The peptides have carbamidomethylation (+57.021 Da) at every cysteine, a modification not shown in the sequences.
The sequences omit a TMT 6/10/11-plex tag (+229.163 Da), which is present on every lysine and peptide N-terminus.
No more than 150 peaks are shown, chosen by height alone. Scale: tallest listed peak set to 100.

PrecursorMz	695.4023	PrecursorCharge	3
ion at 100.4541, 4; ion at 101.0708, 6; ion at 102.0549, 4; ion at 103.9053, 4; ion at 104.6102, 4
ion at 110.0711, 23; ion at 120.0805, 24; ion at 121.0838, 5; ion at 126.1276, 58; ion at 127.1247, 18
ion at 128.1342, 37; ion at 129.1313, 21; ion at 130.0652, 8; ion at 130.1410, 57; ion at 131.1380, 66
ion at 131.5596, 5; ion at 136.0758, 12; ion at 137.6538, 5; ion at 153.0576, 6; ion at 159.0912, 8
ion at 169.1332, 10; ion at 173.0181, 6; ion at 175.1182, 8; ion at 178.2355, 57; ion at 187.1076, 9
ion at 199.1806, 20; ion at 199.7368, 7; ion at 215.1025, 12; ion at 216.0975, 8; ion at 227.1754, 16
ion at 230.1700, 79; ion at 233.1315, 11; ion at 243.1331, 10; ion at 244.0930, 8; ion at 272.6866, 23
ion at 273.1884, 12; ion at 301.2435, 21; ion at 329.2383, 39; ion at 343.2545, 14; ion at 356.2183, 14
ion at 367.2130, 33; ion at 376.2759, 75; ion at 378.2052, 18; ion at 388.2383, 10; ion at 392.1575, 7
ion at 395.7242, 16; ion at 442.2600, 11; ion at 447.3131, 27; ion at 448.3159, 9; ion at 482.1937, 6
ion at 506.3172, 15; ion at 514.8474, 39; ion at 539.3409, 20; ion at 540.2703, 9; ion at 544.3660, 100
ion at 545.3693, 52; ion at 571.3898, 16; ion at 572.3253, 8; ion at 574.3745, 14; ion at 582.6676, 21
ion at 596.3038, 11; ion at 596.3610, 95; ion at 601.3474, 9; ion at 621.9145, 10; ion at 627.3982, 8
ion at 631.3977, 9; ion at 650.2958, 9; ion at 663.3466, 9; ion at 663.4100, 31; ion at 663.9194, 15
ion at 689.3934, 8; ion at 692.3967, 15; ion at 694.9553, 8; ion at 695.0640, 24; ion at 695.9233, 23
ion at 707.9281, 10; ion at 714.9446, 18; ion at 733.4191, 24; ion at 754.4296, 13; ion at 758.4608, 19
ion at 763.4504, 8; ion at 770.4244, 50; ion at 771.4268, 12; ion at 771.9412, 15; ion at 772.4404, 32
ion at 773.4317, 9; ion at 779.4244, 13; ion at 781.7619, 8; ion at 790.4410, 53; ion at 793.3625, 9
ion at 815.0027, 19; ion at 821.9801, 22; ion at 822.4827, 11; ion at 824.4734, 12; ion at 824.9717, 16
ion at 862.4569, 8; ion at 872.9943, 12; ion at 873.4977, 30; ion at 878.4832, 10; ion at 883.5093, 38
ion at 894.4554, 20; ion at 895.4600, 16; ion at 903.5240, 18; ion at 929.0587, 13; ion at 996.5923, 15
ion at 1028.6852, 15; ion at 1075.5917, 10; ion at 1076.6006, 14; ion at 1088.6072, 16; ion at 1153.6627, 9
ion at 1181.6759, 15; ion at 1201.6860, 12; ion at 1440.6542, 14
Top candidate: VPETNILGQIGHGYK - 99%
Modified residues: only the fixed ones; Monoisotopic mass: 2083.1832 Da; Error: +0.9 ppm; Intensity explained: 44%; Bond coverage: 10 of 14; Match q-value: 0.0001; Organism: Felis catus
Assigned peaks:
596.3610: y3+
230.1700: tag ion
376.2759: y1+
131.1380: reporter
126.1276: reporter
130.1410: reporter
790.4410: y5+
770.4244: b5+
329.2383: b1+
883.5093: b6+
128.1342: reporter
367.2130: y4++
733.4191: y4+
110.0711: imm H
129.1313: reporter
301.2435: a1+
539.3409: y2+
903.5240: y6+
127.1247: reporter
1088.6072: y8+
395.7242: y5++
996.5923: b7+
1181.6759: b9+
771.4268: b5+ iso1
1201.6860: y9+
136.0758: imm Y
878.4832: y14++
601.3474: y9++
773.4317: b13++
689.3934: precursor-H2O+++
101.0708: imm Q
102.0549: imm E

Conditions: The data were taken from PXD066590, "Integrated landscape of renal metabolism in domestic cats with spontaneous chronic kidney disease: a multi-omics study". The sample is from Felis catus. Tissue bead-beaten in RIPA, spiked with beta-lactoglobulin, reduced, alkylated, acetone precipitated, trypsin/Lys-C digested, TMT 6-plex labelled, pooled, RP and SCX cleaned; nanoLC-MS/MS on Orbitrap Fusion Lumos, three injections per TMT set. Conditions of this sample: material: kidney medulla. For digestion, trypsin was used. Data were collected on Orbitrap Fusion Lumos.